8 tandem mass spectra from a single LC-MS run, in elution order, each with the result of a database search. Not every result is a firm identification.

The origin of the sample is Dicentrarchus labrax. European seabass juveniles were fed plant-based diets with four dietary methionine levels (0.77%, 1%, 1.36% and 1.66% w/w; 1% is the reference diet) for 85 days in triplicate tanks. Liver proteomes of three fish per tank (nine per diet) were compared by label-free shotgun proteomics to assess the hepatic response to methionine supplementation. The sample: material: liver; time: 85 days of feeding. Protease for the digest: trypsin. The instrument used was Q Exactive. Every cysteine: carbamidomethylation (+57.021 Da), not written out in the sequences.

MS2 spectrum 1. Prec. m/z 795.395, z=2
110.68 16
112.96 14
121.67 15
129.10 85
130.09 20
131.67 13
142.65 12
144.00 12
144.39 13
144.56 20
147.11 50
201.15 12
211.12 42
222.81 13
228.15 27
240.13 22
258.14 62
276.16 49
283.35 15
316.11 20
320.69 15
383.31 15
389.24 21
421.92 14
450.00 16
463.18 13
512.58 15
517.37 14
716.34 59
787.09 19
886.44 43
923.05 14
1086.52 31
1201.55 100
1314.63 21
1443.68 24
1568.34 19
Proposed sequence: ARPFEDGLAEDIEK
Confidence in the match: confident
Bond coverage: 7 of 13
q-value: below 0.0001
Annotated peaks: 147.11 = y1, 276.16 = y2, 389.24 = y3, 228.15 = b2, 716.34 = b6, 886.44 = b8, 1086.52 = b10, 1201.55 = b11, 1314.63 = b12, 1443.68 = b13, 129.10 = y1-18, 130.09 = y1-17, 258.14 = y2-18, 211.12 = b2-17, 316.11 = int. AED

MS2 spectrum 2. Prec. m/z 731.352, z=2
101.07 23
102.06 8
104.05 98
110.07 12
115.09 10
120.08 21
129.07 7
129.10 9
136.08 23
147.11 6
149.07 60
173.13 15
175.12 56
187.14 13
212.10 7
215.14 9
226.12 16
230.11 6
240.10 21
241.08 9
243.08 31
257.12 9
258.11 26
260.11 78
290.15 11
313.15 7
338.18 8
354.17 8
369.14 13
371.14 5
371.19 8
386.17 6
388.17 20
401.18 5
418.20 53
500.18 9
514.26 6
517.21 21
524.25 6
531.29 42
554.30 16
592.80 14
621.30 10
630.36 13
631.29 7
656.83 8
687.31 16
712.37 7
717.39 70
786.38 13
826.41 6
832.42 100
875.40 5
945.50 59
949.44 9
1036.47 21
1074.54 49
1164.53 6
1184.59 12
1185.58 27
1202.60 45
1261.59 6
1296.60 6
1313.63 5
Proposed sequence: MQQEIDSVIGADR
Confidence in the match: confident
Bond coverage: 10 of 12
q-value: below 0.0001
Annotated peaks: 175.12 = y1, 290.15 = y2, 418.20 = y4, 531.29 = y5, 630.36 = y6, 717.39 = y7, 832.42 = y8, 945.50 = y9, 1074.54 = y10, 1202.60 = y11, 260.11 = b2, 388.17 = b3, 517.21 = b4, 401.18 = y4-17, 514.26 = y5-17, 1184.59 = y11-18, 1185.58 = y11-17, 592.80 = y11-18^2, 1313.63 = y12-17, 656.83 = y12-18^2, 243.08 = b2-17, 371.14 = b3-17, 500.18 = b4-17, 129.07 = int. GA, 230.11 = int. QE-28, 240.10 = int. QE-18, 257.12 = int. QQ, 258.11 = int. QE, 371.19 = int. QEI, 386.17 = int. QQE, 101.07 = immonium Q, 102.06 = immonium E, 104.05 = immonium M

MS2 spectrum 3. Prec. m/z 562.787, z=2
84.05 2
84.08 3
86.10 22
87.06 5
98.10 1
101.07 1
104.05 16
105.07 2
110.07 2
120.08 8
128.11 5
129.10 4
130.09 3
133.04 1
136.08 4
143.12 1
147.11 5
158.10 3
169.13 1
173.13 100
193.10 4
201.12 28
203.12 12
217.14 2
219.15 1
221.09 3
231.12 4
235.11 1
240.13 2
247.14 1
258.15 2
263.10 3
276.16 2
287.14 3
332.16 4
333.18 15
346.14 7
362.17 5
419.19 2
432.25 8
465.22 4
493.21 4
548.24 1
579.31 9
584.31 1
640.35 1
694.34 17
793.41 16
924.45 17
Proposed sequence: SIMVDFVGEK
Confidence in the match: confident
Bond coverage: 8 of 9
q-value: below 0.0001
Annotated peaks: 147.11 = y1, 276.16 = y2, 333.18 = y3, 432.25 = y4, 579.31 = y5, 694.34 = y6, 793.41 = y7, 924.45 = y8, 201.12 = b2, 332.16 = b3, 129.10 = y1-18, 130.09 = y1-17, 258.15 = y2-18, 173.13 = a2, 203.12 = int. MV-28, 219.15 = int. FV-28, 231.12 = int. MV, 235.11 = int. DF-28, 247.14 = int. FV, 263.10 = int. DF, 346.14 = int. MVD, 362.17 = int. VDF, 419.19 = int. DFVG, 493.21 = int. MVDF, 84.05 = immonium E-18, 84.08 = immonium K-17, 86.10 = immonium L/I, 104.05 = immonium M, 120.08 = immonium F

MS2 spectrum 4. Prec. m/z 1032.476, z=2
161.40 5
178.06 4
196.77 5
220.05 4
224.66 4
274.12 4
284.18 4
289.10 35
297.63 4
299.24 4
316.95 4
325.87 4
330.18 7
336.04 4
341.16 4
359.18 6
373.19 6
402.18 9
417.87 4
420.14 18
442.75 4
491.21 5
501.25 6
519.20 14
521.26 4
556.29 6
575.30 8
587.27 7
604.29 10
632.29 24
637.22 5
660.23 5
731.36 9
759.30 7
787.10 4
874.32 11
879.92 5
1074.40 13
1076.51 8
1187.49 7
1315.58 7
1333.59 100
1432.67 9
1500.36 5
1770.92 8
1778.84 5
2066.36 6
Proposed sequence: VLCQMVPCGSEEVDEAIK
Confidence in the match: fairly confident
Bond coverage: 6 of 17
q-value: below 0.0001
Annotated peaks: 575.30 = y5, 1076.51 = y10, 1333.59 = y12, 1432.67 = y13, 373.19 = b3, 501.25 = b4, 632.29 = b5, 731.36 = b6, 1315.58 = y12-18, 604.29 = a5, 274.12 = int. LC, 289.10 = int. CQ, 359.18 = int. QMV, 402.18 = int. LCQ, 420.14 = int. CQM, 519.20 = int. CQMV, 660.23 = int. PCGSEE

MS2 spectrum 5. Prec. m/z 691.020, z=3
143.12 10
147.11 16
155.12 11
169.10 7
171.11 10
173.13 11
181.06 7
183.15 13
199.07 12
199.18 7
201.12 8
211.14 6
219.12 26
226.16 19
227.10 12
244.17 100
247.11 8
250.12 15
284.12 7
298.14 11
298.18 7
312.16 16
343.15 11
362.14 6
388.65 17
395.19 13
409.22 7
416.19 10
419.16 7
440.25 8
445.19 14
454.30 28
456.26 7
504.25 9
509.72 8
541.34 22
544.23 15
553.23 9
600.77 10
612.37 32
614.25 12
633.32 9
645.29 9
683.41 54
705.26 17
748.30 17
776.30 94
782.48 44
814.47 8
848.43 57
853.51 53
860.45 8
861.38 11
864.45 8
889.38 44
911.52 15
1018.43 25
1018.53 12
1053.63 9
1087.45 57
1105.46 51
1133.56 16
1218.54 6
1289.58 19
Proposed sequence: RGSDECAIESIAVAASPIPK
Confidence in the match: confident
Bond coverage: 14 of 19
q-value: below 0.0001
Annotated peaks: 147.11 = y1, 244.17 = y2, 454.30 = y4, 541.34 = y5, 612.37 = y6, 683.41 = y7, 782.48 = y8, 853.51 = y9, 1053.63 = y11, 416.19 = b4, 705.26 = b6, 776.30 = b7, 388.65 = b7^2, 889.38 = b8, 445.19 = b8^2, 1018.43 = b9, 509.72 = b9^2, 1105.46 = b10, 553.23 = b10^2, 1218.54 = b11, 1289.58 = b12, 645.29 = b12^2, 226.16 = y2-18, 298.18 = y6-17^2, 1087.45 = b10-18, 544.23 = b10-18^2, 600.77 = b11-18^2, 748.30 = a7, 861.38 = a8, 143.12 = int. AV-28, 171.11 = int. AV, 173.13 = int. SI-28, 183.15 = int. PI-28, 201.12 = int. SI, 211.14 = int. PI

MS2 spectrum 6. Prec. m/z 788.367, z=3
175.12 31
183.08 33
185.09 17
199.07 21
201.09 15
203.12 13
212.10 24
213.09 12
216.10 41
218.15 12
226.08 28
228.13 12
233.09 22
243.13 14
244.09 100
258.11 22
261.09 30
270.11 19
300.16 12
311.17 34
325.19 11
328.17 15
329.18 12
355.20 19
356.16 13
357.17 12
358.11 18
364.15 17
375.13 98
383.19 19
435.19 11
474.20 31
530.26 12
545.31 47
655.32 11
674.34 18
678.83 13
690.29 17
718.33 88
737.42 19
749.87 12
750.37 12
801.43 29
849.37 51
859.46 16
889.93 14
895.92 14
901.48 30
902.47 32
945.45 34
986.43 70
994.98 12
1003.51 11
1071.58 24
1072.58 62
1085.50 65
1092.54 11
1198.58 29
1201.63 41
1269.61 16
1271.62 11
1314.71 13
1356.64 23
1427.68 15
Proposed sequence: NEMVVYEAASAIVHMPNCTAR
Confidence in the match: confident
Bond coverage: 14 of 20
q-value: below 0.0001
Annotated peaks: 175.12 = y1, 718.33 = y6, 849.37 = y7, 986.43 = y8, 1085.50 = y9, 1198.58 = y10, 1269.61 = y11, 1356.64 = y12, 678.83 = y12^2, 1427.68 = y13, 749.87 = y14^2, 895.92 = y16^2, 945.45 = y17^2, 994.98 = y18^2, 244.09 = b2, 375.13 = b3, 474.20 = b4, 226.08 = b2-18, 358.11 = b3-17, 216.10 = a2, 212.10 = int. PN, 233.09 = int. EM-28, 261.09 = int. EM, 364.15 = int. YEA, 435.19 = int. YEAA, 750.37 = y14^2+i
Probable second peptide in the scan: EAGVPDGLFCVVQGGAETGTLLCHHPMVAK [z=4] - 201.09 = b2, 218.15 = y2, 258.11 = b3, 357.17 = b4, 545.31 = y5, 1092.54 = y9

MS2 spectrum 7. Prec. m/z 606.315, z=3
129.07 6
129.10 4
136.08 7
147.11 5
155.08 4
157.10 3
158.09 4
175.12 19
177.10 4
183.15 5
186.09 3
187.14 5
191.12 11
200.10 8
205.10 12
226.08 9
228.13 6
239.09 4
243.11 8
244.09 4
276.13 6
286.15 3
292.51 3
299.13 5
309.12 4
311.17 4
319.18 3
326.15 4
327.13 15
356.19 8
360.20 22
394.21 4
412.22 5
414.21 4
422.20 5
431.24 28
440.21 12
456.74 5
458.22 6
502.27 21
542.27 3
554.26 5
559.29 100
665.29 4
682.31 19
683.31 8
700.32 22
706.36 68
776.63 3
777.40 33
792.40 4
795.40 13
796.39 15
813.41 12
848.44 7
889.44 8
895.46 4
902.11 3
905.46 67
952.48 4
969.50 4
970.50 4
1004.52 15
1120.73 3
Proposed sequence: ENTINQLVGAAFGAAGQR
Confidence in the match: tentative
Not ruled out: ENTLNQLVGAAFGAAGQR (tentative)
The sequence fits with Ile and with Leu.
Annotated peaks under the best match: 175.12 = y1, 360.20 = y3, 431.24 = y4, 502.27 = y5, 559.29 = y6, 706.36 = y7, 777.40 = y8, 848.44 = y9, 905.46 = y10, 1004.52 = y11, 244.09 = b2, 458.22 = b4, 700.32 = b6, 813.41 = b7, 969.50 = b9, 158.09 = y1-17, 286.15 = y2-17, 414.21 = y4-17, 542.27 = y6-17, 226.08 = b2-18, 327.13 = b3-18, 440.21 = b4-18, 554.26 = b5-18, 682.31 = b6-18, 683.31 = b6-17, 795.40 = b7-18, 796.39 = b7-17, 895.46 = b8-17, 952.48 = b9-17, 129.07 = int. GA, 129.10 = int. VG-28, 157.10 = int. VG, 177.10 = int. FG-28, 186.09 = int. GQ, 200.10 = int. GAA, 205.10 = int. FG, 228.13 = int. IN, 243.11 = int. NQ, 276.13 = int. AFG, 356.19 = int. INQ

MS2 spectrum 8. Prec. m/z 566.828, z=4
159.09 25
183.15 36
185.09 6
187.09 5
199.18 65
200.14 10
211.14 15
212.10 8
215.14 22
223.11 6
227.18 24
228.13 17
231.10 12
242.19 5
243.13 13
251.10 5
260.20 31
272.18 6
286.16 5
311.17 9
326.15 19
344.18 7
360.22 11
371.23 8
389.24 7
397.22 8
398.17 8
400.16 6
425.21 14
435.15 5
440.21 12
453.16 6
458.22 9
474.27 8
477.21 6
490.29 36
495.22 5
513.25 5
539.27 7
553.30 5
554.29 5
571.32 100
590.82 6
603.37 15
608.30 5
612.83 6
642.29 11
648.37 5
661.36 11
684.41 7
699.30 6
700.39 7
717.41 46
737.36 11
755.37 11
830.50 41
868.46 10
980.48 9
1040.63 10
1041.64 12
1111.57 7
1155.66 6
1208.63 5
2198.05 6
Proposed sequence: LLELDHFLKDPIINITELK
Confidence in the match: confident
Bond coverage: 11 of 18
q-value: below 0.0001
Annotated peaks: 260.20 = y2, 389.24 = y3, 490.29 = y4, 603.37 = y5, 717.41 = y6, 830.50 = y7, 1040.63 = y9, 1155.66 = y10, 227.18 = b2, 868.46 = b7, 612.83 = b10^2, 661.36 = b11^2, 242.19 = y2-18, 371.23 = y3-18, 700.39 = y6-17, 199.18 = a2, 344.18 = int. ITE, 400.16 = int. DHF, 458.22 = int. NITE, 495.22 = int. ELDH, 513.25 = int. LDHF, 1041.64 = y9+i